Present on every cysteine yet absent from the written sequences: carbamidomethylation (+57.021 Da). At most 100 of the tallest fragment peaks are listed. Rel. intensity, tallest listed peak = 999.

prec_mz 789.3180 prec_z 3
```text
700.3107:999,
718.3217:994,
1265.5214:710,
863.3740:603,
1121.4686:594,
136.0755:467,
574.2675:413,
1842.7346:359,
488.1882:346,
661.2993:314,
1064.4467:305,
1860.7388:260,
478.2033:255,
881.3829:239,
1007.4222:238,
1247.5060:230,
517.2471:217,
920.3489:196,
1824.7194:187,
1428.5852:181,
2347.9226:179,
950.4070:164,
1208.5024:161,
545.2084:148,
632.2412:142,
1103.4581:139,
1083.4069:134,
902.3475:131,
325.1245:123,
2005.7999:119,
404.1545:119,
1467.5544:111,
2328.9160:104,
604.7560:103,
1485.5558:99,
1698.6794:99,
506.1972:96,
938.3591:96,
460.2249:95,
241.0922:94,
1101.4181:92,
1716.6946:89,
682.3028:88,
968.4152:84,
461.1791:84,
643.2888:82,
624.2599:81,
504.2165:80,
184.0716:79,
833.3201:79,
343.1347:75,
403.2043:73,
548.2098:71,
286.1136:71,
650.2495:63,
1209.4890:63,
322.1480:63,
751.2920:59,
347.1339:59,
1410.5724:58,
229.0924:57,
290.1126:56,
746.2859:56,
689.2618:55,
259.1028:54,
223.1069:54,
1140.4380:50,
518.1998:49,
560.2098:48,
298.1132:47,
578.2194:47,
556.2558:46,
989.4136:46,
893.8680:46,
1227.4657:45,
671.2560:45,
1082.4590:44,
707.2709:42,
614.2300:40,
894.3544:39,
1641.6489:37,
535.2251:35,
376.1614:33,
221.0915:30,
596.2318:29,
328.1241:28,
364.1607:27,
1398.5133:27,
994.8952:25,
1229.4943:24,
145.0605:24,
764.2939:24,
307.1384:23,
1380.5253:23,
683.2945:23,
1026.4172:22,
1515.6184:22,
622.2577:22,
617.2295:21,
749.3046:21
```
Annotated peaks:
- y5, 403.20
- y6, 460.22
- y7, 517.25
- y8, 574.27
- y9, 661.30
- y10, 718.32
- y11, 881.38
- y12, 950.41
- y13, 1007.42
- y13^2+, 504.22
- y14, 1064.45
- y15, 1121.47
- y16, 1208.50
- y16^2+, 604.76
- y17, 1265.52
- y18, 1428.59
- y19, 1515.62
- y22, 1716.69
- y24, 1860.74
- b4, 229.09
- b5, 286.11
- b6, 343.13
- b7, 506.20
- b9, 650.25
- b10, 707.27
- b11, 764.29
- b13, 938.36
- b14, 1101.42
- b20, 1485.56
- y9-H2O, 643.29
- y9-H2O^2+, 322.15
- y10-H2O, 700.31
- y11-H2O, 863.37
- y13-H2O, 989.41
- y15-H2O, 1103.46
- y17-H2O, 1247.51
- y17-H2O^2+, 624.26
- y18-H2O, 1410.57
- y19-H2O^2+, 749.30
- y21-H2O, 1641.65
- y22-H2O, 1698.68
- y24-H2O, 1842.73
- y25-H2O, 2005.80
- b6-H2O, 325.12
- b7-H2O, 488.19
- b8-H2O, 545.21
- b9-H2O, 632.24
- b10-H2O, 689.26
- b11-H2O, 746.29
- b12-H2O, 833.32
- b13-H2O, 920.35
- b14-H2O, 1083.41
- b15-H2O, 1140.44
- b16-H2O, 1227.47
- b19-H2O, 1398.51
- b20-H2O, 1467.55
- a7, 478.20
- a9, 622.26
- internal GS, 145.06
- internal GGS[-18.0106], 184.07
- internal GY, 221.09
- internal GGGS[-18.0106], 241.09
- internal GSGG, 259.10
- internal GS[-18.0106]Y, 290.11
- internal GGS[-18.0106]Y, 347.13
- imm(Y), 136.08
Peptide call: GGGGGGYGSGGSSYGSGGGS[-18.0106]YGSGGGGGGGR
Confidence: low
Alternative assignments: GGGGGGYGSGGSSYGSGGGSYGS[-18.0106]GGGGGGGR (very low)
The peaks do not settle the modification site.
Precursor neutral mass: 2364.932 Da

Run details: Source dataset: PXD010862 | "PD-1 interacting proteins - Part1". Taxon: Mus musculus. Conditions of this sample: material: CD4+ effector T cells; extract: Strep-Tactin affinity purification of PD-1 complexes. Protein cleavage by trypsin. Note that the instrument was Orbitrap Fusion Lumos. The peak lists were processed by MaxQuant, which moves fragments of known charge to their 1+ m/z.